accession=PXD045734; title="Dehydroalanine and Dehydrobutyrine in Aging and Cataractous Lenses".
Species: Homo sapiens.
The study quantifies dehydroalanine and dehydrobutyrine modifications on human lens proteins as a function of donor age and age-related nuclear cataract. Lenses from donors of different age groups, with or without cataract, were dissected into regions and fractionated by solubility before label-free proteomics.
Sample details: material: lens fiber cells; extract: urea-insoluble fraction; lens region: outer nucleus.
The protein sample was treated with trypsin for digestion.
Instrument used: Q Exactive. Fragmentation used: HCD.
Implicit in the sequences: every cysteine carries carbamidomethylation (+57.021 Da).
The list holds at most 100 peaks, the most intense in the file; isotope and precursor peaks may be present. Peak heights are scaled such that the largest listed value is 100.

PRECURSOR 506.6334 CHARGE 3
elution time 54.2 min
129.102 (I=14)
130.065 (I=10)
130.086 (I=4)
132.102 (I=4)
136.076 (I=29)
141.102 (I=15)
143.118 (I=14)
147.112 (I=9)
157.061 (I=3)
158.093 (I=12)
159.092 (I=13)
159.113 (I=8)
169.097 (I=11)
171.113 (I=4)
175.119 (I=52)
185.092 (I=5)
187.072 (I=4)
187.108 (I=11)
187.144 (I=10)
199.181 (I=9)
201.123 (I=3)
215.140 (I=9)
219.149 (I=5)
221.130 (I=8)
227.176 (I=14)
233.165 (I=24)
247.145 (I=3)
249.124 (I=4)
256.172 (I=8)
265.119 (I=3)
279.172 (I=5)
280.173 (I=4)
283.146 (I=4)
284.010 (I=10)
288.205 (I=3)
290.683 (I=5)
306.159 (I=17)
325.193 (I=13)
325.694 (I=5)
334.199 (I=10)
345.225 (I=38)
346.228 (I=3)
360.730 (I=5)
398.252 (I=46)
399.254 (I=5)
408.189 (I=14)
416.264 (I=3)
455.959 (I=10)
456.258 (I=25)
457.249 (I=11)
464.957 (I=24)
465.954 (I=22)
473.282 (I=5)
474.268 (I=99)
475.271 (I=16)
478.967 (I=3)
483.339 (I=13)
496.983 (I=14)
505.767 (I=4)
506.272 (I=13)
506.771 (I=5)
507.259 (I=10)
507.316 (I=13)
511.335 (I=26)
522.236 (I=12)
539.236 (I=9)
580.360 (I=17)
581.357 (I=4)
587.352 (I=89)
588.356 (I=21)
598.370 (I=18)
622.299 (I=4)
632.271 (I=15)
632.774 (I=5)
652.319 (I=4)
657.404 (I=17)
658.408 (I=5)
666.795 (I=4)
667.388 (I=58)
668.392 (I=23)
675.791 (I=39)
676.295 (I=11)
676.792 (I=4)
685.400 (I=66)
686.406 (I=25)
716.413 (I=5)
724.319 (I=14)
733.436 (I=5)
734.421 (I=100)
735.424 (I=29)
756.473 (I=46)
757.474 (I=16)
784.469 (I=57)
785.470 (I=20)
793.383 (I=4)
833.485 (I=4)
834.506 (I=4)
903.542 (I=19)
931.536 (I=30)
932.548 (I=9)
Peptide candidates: {"RALGISSVFLQ(deam)GLR": "99%"}
Elemental formula: C68H116N20O19; Monoisotopic mass: 1516.8726 Da; Precursor error: +3.8 ppm; Matched intensity: 67%; Bonds covered: 10 of 13; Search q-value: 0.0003; Protein's organism: Homo sapiens; Measured neutral mass: 1516.878 Da
Fragment annotation: 175.119 (y1) | 288.205 (y2) | 345.225 (y3) | 474.268 (y4) | 587.352 (y5) | 734.421 (y6) | 833.485 (y7) | 398.252 (b4) | 511.335 (b5) | 256.172 (b5^2) | 598.370 (b6) | 685.400 (b7) | 784.469 (b8) | 931.536 (b9) | 158.093 (y1-17) | 456.258 (y4-18) | 580.360 (b6-18) | 290.683 (b6-18^2) | 667.388 (b7-18) | 334.199 (b7-18^2) | 483.339 (a5) | 657.404 (a7) | 756.473 (a8) | 903.542 (a9) | 143.118 (internal LG-28) | 159.113 (internal SV-28) | 169.097 (internal SV-18) | 171.113 (internal LG) | 187.072 (internal Q(deam)G) | 187.108 (internal SV) | 201.123 (internal IS) | 219.149 (internal VF-28) | 247.145 (internal VF) | 346.228 (y3 13C) | 399.254 (b4 13C) | 475.271 (y4 13C) | 588.356 (y5 13C) | 658.408 (a7 13C) | 668.392 (b7-18 13C) | 686.406 (b7 13C) | 735.424 (y6 13C) | 757.474 (a8 13C) | 785.470 (b8 13C) | 932.548 (b9 13C)